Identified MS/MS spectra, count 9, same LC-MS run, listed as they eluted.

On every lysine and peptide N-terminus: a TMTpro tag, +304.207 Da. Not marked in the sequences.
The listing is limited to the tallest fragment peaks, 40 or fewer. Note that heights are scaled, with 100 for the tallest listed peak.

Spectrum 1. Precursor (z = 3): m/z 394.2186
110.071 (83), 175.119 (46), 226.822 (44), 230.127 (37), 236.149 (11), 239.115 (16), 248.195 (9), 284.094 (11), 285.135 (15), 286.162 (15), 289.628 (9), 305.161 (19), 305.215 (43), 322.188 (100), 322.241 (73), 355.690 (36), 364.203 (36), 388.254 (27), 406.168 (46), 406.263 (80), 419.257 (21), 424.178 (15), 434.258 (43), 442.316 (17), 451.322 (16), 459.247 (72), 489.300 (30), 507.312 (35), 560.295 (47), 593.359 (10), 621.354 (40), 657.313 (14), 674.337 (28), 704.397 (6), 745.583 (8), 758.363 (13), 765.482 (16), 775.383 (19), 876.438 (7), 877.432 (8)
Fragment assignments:
175.12: y1+ +R
322.19: y2+ +F
459.25: y3+ +H
230.13: y3++
560.30: y4+ +T
674.34: y5+ +N
775.38: y6+ +T
406.26: b1+ +T
507.31: b2+ +T
621.35: b3+ +N
305.16: y2-NH3+
657.31: y5-NH3+
758.36: y6-NH3+
489.30: b2-H2O+
704.40: b4-H2O+
593.36: a3+
239.12: int(TH)
285.14: int(HF)
110.07: Imm-H
305.22: tag ion
Proposed peptide: TTNTHFR 99%

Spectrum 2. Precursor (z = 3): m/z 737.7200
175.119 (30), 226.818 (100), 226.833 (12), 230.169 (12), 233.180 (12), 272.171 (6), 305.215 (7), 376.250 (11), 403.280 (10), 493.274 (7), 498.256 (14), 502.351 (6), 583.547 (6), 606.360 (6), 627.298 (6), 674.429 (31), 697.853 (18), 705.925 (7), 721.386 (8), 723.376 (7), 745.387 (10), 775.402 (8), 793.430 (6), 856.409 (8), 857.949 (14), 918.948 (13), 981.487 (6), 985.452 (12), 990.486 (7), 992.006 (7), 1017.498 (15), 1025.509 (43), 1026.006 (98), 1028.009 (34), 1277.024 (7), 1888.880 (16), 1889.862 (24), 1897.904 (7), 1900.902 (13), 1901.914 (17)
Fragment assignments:
175.12: y1+ +R
498.26: y3+ +WH
627.30: y4+ +E
856.41: y6+ +QT
985.45: y7+ +E
376.25: b1+ +A
305.22: tag ion
Proposed peptide: ATGEMKEQTEWHR 90%

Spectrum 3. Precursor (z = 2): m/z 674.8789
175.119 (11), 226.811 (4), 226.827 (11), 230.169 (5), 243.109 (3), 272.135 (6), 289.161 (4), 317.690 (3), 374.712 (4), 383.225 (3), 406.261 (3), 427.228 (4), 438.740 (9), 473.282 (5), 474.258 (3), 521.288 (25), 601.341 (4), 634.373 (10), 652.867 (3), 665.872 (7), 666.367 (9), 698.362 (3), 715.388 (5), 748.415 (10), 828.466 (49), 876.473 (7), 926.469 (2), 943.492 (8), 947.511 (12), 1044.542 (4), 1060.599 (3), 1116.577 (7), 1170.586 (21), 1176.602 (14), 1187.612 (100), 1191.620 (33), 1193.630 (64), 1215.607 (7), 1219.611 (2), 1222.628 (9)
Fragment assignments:
175.12: y1+ +R
289.16: y2+ +N
473.28: y4+ +AL
601.34: y5+ +Q
715.39: y6+ +N
828.47: y7+ +I
943.49: y8+ +D
406.26: b1+ +T
521.29: b2+ +D
634.37: b3+ +I
748.42: b4+ +N
876.47: b5+ +Q
947.51: b6+ +A
1060.60: b7+ +L
272.14: y2-NH3+
698.36: y6-NH3+
926.47: y8-NH3+
665.87: precursor-H2O++
666.37: precursor-NH3++
427.23: int(INQA)
Proposed peptide: TDINQALNR 99%

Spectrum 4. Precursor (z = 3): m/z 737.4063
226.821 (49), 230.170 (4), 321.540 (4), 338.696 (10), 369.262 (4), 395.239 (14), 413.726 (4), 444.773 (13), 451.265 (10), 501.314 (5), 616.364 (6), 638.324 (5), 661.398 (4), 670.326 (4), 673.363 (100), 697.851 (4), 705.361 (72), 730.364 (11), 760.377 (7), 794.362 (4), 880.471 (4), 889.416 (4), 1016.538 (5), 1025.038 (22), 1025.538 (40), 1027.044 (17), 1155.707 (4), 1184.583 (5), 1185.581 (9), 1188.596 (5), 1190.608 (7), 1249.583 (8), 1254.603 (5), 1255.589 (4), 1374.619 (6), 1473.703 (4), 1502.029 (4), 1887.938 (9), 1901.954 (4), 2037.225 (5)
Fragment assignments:
451.27: y3+ +YIR
760.38: y6+ +GHD
889.42: y7+ +E
1374.62: y12+
1473.70: y13+ +V
369.26: b1++ +K
661.40: b7++
880.47: b11++
Proposed peptide: KVGAEVEEGHDYIR 90%

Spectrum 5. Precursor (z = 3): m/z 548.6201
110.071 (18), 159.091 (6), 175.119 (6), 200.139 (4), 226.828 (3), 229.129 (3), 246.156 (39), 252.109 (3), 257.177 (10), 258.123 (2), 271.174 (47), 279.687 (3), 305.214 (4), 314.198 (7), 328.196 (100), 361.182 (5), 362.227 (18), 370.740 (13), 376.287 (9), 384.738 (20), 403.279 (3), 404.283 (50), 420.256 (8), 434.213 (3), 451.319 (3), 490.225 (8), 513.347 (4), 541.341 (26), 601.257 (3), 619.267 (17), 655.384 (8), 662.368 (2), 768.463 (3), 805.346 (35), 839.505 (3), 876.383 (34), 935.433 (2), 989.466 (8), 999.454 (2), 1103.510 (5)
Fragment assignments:
175.12: y1+ +R
246.16: y2+ +A
361.18: y3+ +D
490.23: y4+ +E
619.27: y5+ +E
805.35: y6+ +W
876.38: y7+ +A
989.47: y8+ +L
1103.51: y9+ +N
404.28: b1+ +V
541.34: b2+ +H
271.17: b2++
655.38: b3+ +N
328.20: b3++
768.46: b4+ +L
384.74: b4++
839.51: b5+ +A
420.26: b5++
229.13: y2-NH3+
601.26: y5-H2O+
376.29: a1+
513.35: a2+
252.11: int(HN)
258.12: int(AW)
110.07: Imm-H
159.09: Imm-W
305.21: tag ion
Proposed peptide: VHNLAWEEDAR 99%

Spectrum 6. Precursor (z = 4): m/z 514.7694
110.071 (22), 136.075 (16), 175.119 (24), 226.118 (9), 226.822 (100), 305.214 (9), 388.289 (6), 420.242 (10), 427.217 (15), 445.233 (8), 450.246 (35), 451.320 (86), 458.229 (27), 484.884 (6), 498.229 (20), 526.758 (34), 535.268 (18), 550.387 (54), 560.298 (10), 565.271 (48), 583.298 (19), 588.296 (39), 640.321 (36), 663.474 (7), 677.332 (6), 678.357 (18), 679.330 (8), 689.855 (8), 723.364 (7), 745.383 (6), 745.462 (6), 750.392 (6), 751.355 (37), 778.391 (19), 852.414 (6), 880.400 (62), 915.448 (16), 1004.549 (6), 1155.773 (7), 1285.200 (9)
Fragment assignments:
175.12: y1+ +R
450.25: y3+ +FQ
565.27: y4+ +D
678.36: y5+ +L
1004.55: y8+ +LNV
420.24: b1+ +D
535.27: b2+ +D
778.39: b5+ +SGV
915.45: b6+ +H
458.23: b6++
526.76: b7++ +H
583.30: b8++ +L
640.32: b9++ +N
427.22: b9+++
689.86: b10++ +V
750.39: a5+
110.07: Imm-H
305.21: tag ion
Proposed peptide: DDSGVHHLNVLDFQR 99%

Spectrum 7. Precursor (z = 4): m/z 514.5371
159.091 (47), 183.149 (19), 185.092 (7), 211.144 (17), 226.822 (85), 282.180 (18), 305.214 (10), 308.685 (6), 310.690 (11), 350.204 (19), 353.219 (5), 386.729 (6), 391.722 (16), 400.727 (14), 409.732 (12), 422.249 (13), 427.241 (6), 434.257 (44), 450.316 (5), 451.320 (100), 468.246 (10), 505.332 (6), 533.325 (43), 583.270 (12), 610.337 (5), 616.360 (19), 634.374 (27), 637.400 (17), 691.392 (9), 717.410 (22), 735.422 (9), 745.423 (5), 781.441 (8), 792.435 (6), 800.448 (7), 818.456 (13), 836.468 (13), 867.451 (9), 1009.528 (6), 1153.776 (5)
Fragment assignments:
451.32: y1+ +K
637.40: y2+ +W
867.45: y4+ +DD
1009.53: y6+ +AA
610.34: y8++ +PL
434.26: b1+ +E
533.33: b2+ +V
634.37: b3+ +T
735.42: b4+ +T
836.47: b5+ +T
310.69: y2-NH3++
616.36: b3-H2O+
717.41: b4-H2O+
818.46: b5-H2O+
505.33: a2+
183.15: int(PL-CO)
211.14: int(PL)
282.18: int(PLA)
353.22: int(PLAA)
468.25: int(PLAAD)
583.27: int(PLAADD)
159.09: Imm-W
305.21: tag ion
Proposed peptide: EVTTTPLAADDWK 99%

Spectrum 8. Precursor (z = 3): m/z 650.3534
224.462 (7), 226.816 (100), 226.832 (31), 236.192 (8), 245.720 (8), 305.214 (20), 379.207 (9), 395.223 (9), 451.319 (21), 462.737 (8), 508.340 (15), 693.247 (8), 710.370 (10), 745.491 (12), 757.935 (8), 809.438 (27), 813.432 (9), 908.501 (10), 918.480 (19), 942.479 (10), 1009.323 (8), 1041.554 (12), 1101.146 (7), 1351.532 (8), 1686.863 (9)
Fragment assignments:
813.43: y7+
942.48: y8+ +E
1041.55: y9+ +V
710.37: b3+ +FEE
809.44: b4+ +V
908.50: b5+ +V
462.74: y8-H2O++
379.21: int(IGHA)
305.21: tag ion
Proposed peptide: FEEVVVEYPIGHAR 90%

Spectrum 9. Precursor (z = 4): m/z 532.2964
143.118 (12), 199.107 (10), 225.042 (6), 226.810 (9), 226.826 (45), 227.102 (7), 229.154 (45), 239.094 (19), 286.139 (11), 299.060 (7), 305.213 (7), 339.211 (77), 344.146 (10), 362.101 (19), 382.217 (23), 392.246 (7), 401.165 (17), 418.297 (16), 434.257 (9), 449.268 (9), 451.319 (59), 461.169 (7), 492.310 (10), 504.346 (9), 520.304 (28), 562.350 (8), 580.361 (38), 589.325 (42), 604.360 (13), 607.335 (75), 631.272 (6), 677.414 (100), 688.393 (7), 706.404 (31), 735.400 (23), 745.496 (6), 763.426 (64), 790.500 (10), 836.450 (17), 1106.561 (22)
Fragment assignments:
451.32: y1+ +K
580.36: y2+ +E
677.41: y3+ +P
339.21: y3++
790.50: y4+ +I
392.25: b1+ +S
449.27: b2+ +G
520.30: b3+ +A
607.34: b4+ +S
706.40: b5+ +V
763.43: b6+ +G
1106.56: b9+ +IDD
562.35: y2-H2O+
589.33: b4-H2O+
688.39: b5-H2O+
492.31: a3+
199.11: int(PE-CO)
227.10: int(PE)
286.14: int(GID)
344.15: int(IDD)
362.10: int(DDM)
401.17: int(GIDD)
461.17: int(DDMV)
305.21: tag ion
Proposed peptide: SGASVGIDDMVIPEK 99%

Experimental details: Cleaved with trypsin. Instrument: Orbitrap Fusion Lumos.